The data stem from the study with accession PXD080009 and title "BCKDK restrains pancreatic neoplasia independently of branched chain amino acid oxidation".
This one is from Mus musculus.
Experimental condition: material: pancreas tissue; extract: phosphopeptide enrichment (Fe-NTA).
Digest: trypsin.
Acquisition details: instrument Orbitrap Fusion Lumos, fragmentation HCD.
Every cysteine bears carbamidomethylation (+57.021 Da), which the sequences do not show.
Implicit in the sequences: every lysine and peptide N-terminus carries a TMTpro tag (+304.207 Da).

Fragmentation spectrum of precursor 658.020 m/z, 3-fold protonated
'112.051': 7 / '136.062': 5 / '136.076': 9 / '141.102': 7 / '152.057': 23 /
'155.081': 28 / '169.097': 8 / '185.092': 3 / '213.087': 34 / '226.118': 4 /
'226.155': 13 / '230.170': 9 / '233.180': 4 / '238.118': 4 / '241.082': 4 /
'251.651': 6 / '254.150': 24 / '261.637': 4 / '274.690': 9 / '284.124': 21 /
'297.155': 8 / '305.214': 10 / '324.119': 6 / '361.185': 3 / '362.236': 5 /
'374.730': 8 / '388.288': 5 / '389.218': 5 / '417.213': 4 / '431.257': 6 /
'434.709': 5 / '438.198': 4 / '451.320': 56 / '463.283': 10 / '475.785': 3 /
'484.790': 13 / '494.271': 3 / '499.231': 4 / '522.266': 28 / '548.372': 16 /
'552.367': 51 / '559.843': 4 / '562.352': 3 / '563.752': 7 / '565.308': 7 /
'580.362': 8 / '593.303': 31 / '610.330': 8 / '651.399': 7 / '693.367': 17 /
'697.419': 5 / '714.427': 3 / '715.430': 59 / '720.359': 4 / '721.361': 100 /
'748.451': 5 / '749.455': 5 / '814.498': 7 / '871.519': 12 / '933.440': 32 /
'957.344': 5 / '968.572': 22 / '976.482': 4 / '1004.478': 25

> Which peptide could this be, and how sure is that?
GCAQPDAPGVYTK (99%)

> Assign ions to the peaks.
Imm-Y (136.076) | internal AP-CO (141.102) | internal PG (155.081) | internal AP (169.097) | internal PD-CO (185.092) | internal PD (213.087) | internal QP (226.118) | internal PGV (254.150) | internal PDA (284.124) | internal AQP (297.155) | tag ion (305.214) | b1 (362.236) | internal PGVY (417.213) | internal PDAPG (438.198) | y1 (451.320) | y6-H2O++ (475.785) | y6++ (484.790) | a2 (494.271) | b2 (522.266) | y2 (552.367) | a3 (565.308) | b3 (593.303) | a4 (693.367) | y3-H2O (697.419) | y3 (715.430) | b4 (721.361) | y4 (814.498) | y5 (871.519) | b6 (933.440) | y6 (968.572) | a7 (976.482) | b7 (1004.478)

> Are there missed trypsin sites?
None.